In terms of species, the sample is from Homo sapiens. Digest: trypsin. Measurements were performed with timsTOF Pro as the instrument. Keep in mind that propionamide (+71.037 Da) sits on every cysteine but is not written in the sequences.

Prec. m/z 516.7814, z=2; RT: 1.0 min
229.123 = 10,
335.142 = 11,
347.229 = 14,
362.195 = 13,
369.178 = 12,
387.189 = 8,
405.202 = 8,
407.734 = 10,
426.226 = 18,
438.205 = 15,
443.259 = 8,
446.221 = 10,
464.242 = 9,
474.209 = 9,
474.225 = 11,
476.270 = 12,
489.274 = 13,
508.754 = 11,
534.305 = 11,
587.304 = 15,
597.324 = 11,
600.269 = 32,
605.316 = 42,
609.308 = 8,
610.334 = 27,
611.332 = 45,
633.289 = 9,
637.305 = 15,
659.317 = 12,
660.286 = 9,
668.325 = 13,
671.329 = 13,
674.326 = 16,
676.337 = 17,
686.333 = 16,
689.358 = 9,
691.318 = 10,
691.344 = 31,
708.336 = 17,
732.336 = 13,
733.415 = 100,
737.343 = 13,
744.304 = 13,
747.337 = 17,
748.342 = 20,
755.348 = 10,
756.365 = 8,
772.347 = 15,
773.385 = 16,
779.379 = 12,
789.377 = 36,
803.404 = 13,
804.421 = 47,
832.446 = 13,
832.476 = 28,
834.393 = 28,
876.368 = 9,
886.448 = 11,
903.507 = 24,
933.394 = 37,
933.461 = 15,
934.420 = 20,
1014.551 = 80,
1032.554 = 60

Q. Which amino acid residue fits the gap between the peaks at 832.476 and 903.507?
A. A difference of 71.031 is observed; it matches alanine (A), residue mass 71.037.

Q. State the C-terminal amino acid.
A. Lysine, written K.

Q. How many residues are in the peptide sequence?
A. It contains 9 residues.

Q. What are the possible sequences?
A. EAVKEESIK
Confidence: confident, 99%
Other possibilities: none in contention

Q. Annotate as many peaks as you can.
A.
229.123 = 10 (?),
335.142 = 11 (?),
347.229 = 14 (y3),
362.195 = 13 (?),
369.178 = 12 (?),
387.189 = 8 (b7^2),
405.202 = 8 (?),
407.734 = 10 (y7-H2O^2),
426.226 = 18 (?),
438.205 = 15 (?),
443.259 = 8 (y8-H2O^2),
446.221 = 10 (?),
464.242 = 9 (?),
474.209 = 9 (?),
474.225 = 11 (?),
476.270 = 12 (y4),
489.274 = 13 (?),
508.754 = 11 (?),
534.305 = 11 (?),
587.304 = 15 (y5-H2O),
597.324 = 11 (?),
600.269 = 32 (?),
605.316 = 42 (y5),
609.308 = 8 (?),
610.334 = 27 (?),
611.332 = 45 (?),
633.289 = 9 (?),
637.305 = 15 (?),
659.317 = 12 (?),
660.286 = 9 (?),
668.325 = 13 (b6-H2O),
671.329 = 13 (?),
674.326 = 16 (?),
676.337 = 17 (?),
686.333 = 16 (b6),
689.358 = 9 (?),
691.318 = 10 (?),
691.344 = 31 (?),
708.336 = 17 (?),
732.336 = 13 (?),
733.415 = 100 (y6),
737.343 = 13 (?),
744.304 = 13 (?),
747.337 = 17 (?),
748.342 = 20 (?),
755.348 = 10 (b7-H2O),
756.365 = 8 (?),
772.347 = 15 (?),
773.385 = 16 (?),
779.379 = 12 (?),
789.377 = 36 (?),
803.404 = 13 (?),
804.421 = 47 (?),
832.446 = 13 (?),
832.476 = 28 (y7),
834.393 = 28 (?),
876.368 = 9 (?),
886.448 = 11 (b8),
903.507 = 24 (y8),
933.394 = 37 (?),
933.461 = 15 (?),
934.420 = 20 (?),
1014.551 = 80 (?),
1032.554 = 60 (precursor)

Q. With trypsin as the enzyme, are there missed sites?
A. The enzyme failed to cut after K4, giving a count of 1.

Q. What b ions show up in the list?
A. b6, b7 and b8.

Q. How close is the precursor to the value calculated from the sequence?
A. We calculate m/z 516.7822, so the error is -1.6 ppm.